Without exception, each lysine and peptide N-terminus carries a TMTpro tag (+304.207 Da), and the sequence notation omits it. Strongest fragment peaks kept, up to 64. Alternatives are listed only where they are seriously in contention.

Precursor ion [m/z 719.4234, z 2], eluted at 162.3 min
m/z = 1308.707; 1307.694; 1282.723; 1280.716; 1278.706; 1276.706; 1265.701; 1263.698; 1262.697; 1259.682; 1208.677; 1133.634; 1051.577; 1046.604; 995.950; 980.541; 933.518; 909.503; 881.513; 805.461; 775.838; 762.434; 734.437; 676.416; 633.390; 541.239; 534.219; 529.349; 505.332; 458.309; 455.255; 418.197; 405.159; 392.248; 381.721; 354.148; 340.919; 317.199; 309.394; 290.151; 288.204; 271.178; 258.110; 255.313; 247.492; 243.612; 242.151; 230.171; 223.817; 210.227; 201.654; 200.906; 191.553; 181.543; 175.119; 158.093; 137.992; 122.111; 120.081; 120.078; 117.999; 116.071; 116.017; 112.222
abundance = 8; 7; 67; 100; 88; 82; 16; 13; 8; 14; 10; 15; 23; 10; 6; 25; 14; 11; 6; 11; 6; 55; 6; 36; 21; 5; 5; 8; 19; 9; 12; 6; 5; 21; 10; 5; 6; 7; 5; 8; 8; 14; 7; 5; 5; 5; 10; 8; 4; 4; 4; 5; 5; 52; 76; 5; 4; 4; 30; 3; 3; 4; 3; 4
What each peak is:
| m/z | ion |
|---|---|
| 175.119 | y1 |
| 762.434 | b4 |
| 676.416 | y6 |
| 120.081 | Imm-F |
| 980.541 | b6 |
| 1051.577 | b7 |
| 392.248 | b1 |
| 633.390 | b3 |
| 505.332 | b2 |
| 933.518 | y8 |
| 271.178 | y2-NH3 |
| 805.461 | y7 |
| 909.503 | b5 |
| 1046.604 | y9 |
| 242.151 | AAV internal |
| 458.309 | y4 |
| 290.151 | FAA internal |
| 529.349 | y5 |
| 288.204 | y2 |
| 881.513 | a5 |
| 734.437 | a4 |
| 158.093 | y1-NH3 |
Suggested sequence: SLQEFAAVLR
Chance of being right: 0.99
Mods: only the fixed ones
Calculated mass: 1436.8312 Da
Precursor mass error: +0.7 ppm
Explained intensity: 40%
Bonds covered: 9 of 9
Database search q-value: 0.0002
Protein: Rho GTPase-activating protein 26 (Arhgap26, Q6ZQ82)
Residues: 86-95
Organism: Mus musculus
Measured neutral mass: 1436.832 Da

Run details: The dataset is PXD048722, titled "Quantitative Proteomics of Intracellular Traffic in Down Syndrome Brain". The sample derives from Mus musculus. The study asks whether chronic fluoxetine treatment in young adulthood changes the synaptic proteome of the cerebral cortex in the Ts65Dn Down syndrome mouse model compared with euploid littermates. Male trisomic and euploid mice received fluoxetine or water from 28 to 88 days of age (4 per group), and synaptic fractions were compared by multiplexed quantitative proteomics. Recorded for this sample: strain: Ts65Dn x B6C3F1 offspring; material: cerebral cortex synaptic fraction; extract: Triton-insoluble synaptic fraction. Proteins were subjected to digestion with trypsin. The measurements were made on Orbitrap Fusion.